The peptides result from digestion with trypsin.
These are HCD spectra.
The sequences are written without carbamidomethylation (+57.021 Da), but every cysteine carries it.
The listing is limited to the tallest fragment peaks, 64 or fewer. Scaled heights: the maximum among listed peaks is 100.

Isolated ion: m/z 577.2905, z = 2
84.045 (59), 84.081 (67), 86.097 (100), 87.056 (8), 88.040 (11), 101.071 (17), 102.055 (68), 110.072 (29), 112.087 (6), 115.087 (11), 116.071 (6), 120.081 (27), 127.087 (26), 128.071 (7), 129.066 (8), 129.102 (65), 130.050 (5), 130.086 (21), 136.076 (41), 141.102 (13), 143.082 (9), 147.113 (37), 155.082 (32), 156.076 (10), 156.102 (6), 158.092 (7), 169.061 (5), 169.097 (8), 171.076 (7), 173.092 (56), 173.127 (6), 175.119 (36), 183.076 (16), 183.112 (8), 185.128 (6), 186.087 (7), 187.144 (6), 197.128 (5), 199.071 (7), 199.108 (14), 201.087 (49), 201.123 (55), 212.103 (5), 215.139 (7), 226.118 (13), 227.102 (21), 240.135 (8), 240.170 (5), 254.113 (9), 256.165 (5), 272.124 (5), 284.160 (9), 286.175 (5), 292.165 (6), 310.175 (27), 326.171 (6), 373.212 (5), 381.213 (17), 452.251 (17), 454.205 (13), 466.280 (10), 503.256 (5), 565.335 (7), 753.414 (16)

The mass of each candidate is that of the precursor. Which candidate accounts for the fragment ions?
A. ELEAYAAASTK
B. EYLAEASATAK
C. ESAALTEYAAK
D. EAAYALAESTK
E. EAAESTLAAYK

Option E. Compare the matched b and y ions: 1 for A, 1 for B, 2 for C, 3 for D and 8 for E.

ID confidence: 99%
Fragment annotation: 147.113 (y1), 310.175 (y2), 381.213 (y3), 452.251 (y4), 565.335 (y5), 753.414 (y7), 201.087 (b2), 272.124 (b3), 129.102 (y1-H2O), 130.086 (y1-NH3), 292.165 (y2-H2O), 183.076 (b2-H2O), 254.113 (b3-H2O), 102.055 (a1), 173.092 (a2), 115.087 (internal AA-CO), 143.082 (internal AA), 185.128 (internal LA), 187.144 (internal TL-CO), 197.128 (internal TL-H2O), 215.139 (internal TL), 256.165 (internal LAA), 286.175 (internal TLA), 84.045 (imm(E-H2O)), 84.081 (imm(K-NH3)), 86.097 (imm(L/I)), 136.076 (imm(Y))